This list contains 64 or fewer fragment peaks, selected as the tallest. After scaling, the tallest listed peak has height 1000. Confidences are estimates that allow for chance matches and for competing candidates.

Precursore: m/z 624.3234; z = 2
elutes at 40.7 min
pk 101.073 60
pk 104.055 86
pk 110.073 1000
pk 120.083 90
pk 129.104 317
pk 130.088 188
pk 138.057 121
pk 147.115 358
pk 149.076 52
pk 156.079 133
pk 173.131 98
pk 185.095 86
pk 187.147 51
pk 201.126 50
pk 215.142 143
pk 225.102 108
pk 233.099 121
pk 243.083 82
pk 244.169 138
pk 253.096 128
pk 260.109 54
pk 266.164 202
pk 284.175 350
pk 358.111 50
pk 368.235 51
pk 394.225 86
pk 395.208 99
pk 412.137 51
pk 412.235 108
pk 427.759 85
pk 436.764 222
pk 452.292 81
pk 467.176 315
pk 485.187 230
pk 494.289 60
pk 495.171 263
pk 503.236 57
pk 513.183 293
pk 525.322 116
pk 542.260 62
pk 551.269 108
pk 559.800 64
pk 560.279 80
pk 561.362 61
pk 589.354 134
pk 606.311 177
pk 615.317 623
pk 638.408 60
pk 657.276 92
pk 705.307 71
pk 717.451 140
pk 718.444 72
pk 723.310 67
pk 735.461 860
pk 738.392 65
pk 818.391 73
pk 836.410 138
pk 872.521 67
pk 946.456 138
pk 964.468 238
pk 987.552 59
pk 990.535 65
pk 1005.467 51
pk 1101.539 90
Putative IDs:
1. EMDHPLIQHK (confident)
Mods: none
Formula: C54H86N16O16S
Precursor error: +15.5 ppm
Matched intensity: 75%
Protein: Uracil phosphoribosyltransferase (upp, A0AB35FYW6)
Organism: Leuconostoc gelidum
Precursor neutral mass: 1246.632 Da
Fragment annotation: 147.115 is y1; 284.175 is y2; 412.235 is y3; 525.322 is y4; 638.408 is y5; 735.461 is y6; 368.235 is y6++; 872.521 is y7; 436.764 is y7++; 987.552 is y8; 559.800 is y9++; 513.183 is b4; 836.410 is b7; 964.468 is b8; 1101.539 is b9; 551.269 is b9++; 129.104 is y1-H2O; 130.088 is y1-NH3; 266.164 is y2-H2O; 394.225 is y3-H2O; 395.208 is y3-NH3; 243.083 is b2-H2O; 358.111 is b3-H2O; 495.171 is b4-H2O; 705.307 is b6-H2O; 818.391 is b7-H2O; 946.456 is b8-H2O; 542.260 is b9-H2O++; 233.099 is a2; 485.187 is a4; 615.317 is parent-H2O++; 225.102 is internal DH-CO; 253.096 is internal DH; 452.292 is internal PLIQ; 589.354 is internal PLIQH; 101.073 is imm Q; 104.055 is imm M; 110.073 is imm H

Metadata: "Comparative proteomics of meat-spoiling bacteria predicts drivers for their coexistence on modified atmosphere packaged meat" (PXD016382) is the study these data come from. Conditions of this sample: material: bacterial cells; medium: meat simulation medium; time: exponential growth phase. Digestion of the proteins employed trypsin. Instrument used: Q Exactive HF-X. Fragmentation used: HCD.